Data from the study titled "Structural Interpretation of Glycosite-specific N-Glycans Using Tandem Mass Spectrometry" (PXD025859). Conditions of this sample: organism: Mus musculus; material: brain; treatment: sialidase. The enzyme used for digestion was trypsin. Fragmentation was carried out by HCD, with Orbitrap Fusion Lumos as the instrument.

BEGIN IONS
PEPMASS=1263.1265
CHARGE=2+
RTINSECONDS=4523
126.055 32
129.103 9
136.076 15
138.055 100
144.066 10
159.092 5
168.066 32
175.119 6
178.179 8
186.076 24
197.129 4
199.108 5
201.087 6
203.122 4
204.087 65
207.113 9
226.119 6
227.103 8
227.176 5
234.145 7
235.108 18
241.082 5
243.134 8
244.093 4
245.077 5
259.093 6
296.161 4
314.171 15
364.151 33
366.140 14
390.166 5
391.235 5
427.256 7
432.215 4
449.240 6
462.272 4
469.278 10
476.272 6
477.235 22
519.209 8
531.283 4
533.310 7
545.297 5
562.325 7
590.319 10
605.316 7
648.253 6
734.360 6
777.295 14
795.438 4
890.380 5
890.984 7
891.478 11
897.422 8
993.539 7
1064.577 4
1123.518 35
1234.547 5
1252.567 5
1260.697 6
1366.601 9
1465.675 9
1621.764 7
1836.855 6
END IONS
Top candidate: YAELLVSQGVVNQ[Deamidated]PEYEEEISK
Confidence in the match: 0.75
Competing matches: YAELLVSQGVVN[Deamidated]QPEYEEEISK [0.20]
These differ only in where the modification sits.
Precursor neutral mass: 2524.238 Da
Ions assigned for the leading candidate: 129.103 = y1-H2O | 136.076 = imm. Y | 207.113 = a2 | 234.145 = y2 | 235.108 = b2 | 296.161 = int AEL-H2O | 314.171 = int AEL | 364.151 = b3 | 390.166 = int PEY | 427.256 = int AELL | 449.240 = a4 | 476.272 = y4 | 477.235 = b4 | 519.209 = int Q[Deamidated]PEY | 562.325 = a5 | 590.319 = b5 | 605.316 = y5 | 648.253 = int PEYEE | 734.360 = y6 | 777.295 = int PEYEEE | 897.422 = y7 | 1123.518 = y9 | 1234.547 = y10-H2O | 1252.567 = y10 | 1366.601 = y11 | 1465.675 = y12 | 1621.764 = y14 | 1836.855 = y16